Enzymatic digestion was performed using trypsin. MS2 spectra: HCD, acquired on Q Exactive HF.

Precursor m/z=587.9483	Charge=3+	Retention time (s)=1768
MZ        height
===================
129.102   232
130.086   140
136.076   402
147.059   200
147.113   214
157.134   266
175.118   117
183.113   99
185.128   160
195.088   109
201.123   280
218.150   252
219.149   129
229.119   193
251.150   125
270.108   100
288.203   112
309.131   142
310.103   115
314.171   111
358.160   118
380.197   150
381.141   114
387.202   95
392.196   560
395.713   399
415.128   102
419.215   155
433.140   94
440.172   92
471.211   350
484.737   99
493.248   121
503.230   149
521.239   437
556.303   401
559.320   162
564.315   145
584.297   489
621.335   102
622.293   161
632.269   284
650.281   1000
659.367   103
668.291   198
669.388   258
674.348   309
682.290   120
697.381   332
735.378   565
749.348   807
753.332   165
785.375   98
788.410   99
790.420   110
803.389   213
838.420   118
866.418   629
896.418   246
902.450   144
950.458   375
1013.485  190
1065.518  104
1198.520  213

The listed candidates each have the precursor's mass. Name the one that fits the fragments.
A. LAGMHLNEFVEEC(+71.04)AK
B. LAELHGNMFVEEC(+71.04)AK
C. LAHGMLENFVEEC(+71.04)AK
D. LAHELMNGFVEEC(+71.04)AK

Choose B, LAELHGNMFVEEC(+71.04)AK.

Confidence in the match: fairly confident
Peak labels: 129.102 (y_1-H2O), 130.086 (y_1-NH3), 147.113 (y_1), 157.134 (a_2), 185.128 (b_2), 195.088 (int. HG), 201.123 (y_2-NH3), 218.150 (y_2), 229.119 (int. VE), 251.150 (int. LH), 309.131 (int. HGN), 314.171 (b_3), 358.160 (int. VEE), 392.196 (y_3), 415.128 (int. EEC(+71.04)-H2O), 433.140 (int. EEC(+71.04)), 440.172 (int. HGNM), 503.230 (y_4-H2O), 521.239 (y_4), 564.315 (b_5), 621.335 (b_6), 632.269 (y_5-H2O), 650.281 (y_5), 668.291 (y_11^2), 735.378 (b_7), 749.348 (y_6), 838.420 (a_8), 866.418 (b_8), 896.418 (y_7), 1013.485 (b_9), 1198.520 (y_10)